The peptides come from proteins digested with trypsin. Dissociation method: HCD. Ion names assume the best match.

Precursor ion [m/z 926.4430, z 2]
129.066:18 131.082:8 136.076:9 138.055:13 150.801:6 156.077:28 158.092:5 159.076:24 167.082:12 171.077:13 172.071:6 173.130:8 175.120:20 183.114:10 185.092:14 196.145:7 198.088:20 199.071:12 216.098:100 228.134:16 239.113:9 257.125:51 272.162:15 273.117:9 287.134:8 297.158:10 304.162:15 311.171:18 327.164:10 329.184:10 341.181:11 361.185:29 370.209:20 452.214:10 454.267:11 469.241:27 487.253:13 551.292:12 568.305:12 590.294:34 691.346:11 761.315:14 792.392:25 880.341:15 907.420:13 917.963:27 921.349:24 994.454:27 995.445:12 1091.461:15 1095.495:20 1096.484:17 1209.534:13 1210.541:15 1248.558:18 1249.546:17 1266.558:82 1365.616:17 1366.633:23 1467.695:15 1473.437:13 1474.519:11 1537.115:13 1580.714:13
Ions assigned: 156.077 is y1+ +H, 257.125 is y2+ +T, 370.209 is y3+ +I, 590.294 is y5+ +GY, 691.346 is y6+ +T, 792.392 is y7+ +T, 907.420 is y8+ +D, 994.454 is y9+ +S, 1095.495 is y10+ +T, 1209.534 is y11+ +N, 1266.558 is y12+ +G, 1365.616 is y13+ +V, 1580.714 is y15+ +NT, 159.076 is b2+ +SA, 272.162 is b3+ +L, 487.253 is b5+ +NT, 239.113 is y2-H2O+, 1248.558 is y12-H2O+, 1249.546 is y12-NH3+, 469.241 is b5-H2O+, 568.305 is b6-H2O+, 131.082 is a2+, 172.071 is GN internal, 198.088 is NT-H2O internal, 216.098 is NT internal, 228.134 is LN internal, 311.171 is LNT-H2O internal, 329.184 is LNT internal, 136.076 is imm Y, 1210.541 is y11+ 13C
Top candidate: SALNTVGNTSDTTGYITH
Confidence: very strong
Modifications: none; Elemental formula: C77H122N22O31; Monoisotopic mass: 1850.8646 Da; Bond coverage: 14 of 17; Measured neutral mass: 1850.871 Da; Peptide ends: one end was not made by the enzyme; Residues the ladder does not order: S1-A2, N4-T5, G14-Y15